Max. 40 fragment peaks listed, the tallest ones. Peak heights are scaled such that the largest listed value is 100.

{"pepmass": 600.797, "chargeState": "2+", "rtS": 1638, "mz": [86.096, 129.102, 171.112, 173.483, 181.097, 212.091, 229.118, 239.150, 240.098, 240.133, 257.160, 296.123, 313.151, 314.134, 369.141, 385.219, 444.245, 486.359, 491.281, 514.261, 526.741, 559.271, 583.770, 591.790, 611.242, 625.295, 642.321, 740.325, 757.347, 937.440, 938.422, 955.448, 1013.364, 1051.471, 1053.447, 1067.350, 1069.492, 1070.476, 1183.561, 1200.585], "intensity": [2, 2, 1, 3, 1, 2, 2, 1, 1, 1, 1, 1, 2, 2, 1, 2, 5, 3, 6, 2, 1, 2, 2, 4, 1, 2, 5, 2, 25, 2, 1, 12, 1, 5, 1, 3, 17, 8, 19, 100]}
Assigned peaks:
444.245: y_4
559.271: y_5 +D
257.160: b_2 +KQ
385.219: b_3 +Q
514.261: b_4 +E
642.321: b_5 +Q
757.347: b_6 +D
955.448: b_8 +PT
1069.492: b_9 +N
229.118: y_2-NH3
239.150: b_2-H2O
240.133: b_2-NH3
625.295: b_5-NH3
313.151: b_5-NH3^2
740.325: b_6-NH3
937.440: b_8-H2O
938.422: b_8-NH3
1051.471: b_9-H2O
526.741: b_9-NH3^2
591.790: precursor-H2O^2
1200.585: precursor
296.123: DPT-H2O internal
314.134: DPT internal
86.096: imm(L/I)
Peptide: KQQEQDPTNL (confident, 99%)
Modifications: none; Chemical formula: C49H81N15O20; Monoisotopic mass: 1199.5782 Da; Matched intensity: 78%; Backbone bonds with an ion: 7 of 9; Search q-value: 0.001; Precursor neutral mass: 1199.579 Da; Order not shown by the fragments: K1-Q2, P7-T8

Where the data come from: The origin of the sample is Homo sapiens. Sample details: run type: fraction series; strain: SK-N-MC expressing HLA-A*02:01; material: cells; health: Ewing sarcoma; treatment: untreated; extract: HLA class I peptides (bb7.2 immunoprecipitation); fraction: 10. Peptides analyzed as is, no protease digest. Instrument used: Orbitrap Fusion.